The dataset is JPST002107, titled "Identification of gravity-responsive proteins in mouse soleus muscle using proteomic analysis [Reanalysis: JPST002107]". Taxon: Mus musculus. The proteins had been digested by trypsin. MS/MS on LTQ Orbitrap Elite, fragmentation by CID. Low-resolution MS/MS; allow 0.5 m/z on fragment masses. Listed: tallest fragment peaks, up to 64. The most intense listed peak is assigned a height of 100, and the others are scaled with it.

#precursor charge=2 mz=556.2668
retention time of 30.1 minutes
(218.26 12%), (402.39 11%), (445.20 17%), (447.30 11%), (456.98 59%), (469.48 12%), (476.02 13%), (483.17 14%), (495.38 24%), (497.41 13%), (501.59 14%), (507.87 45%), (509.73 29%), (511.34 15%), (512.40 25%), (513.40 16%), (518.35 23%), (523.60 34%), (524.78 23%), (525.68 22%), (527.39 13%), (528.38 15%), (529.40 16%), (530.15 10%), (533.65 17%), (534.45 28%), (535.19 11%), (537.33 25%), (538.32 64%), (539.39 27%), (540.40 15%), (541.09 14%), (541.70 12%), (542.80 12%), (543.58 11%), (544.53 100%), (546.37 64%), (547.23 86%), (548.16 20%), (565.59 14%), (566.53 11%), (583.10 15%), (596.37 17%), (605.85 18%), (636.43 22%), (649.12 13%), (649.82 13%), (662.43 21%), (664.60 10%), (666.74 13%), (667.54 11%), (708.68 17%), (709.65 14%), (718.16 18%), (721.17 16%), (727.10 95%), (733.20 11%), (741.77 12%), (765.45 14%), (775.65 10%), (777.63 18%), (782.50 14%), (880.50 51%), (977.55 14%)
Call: [Carbamidomethyl]-SSDEAYAIAK
Reliability: outside chance, 25%
Alternatives: SSD[Carbamidomethyl]EAYAIAK [outside chance, 5%]; something unlisted [favoured, 70%]
Positional isomers that this scan does not fully resolve.
Interpreted peaks, assuming the first: 218.26 y2; 402.39 y4; 636.43 y6; 765.45 y7; 880.50 y8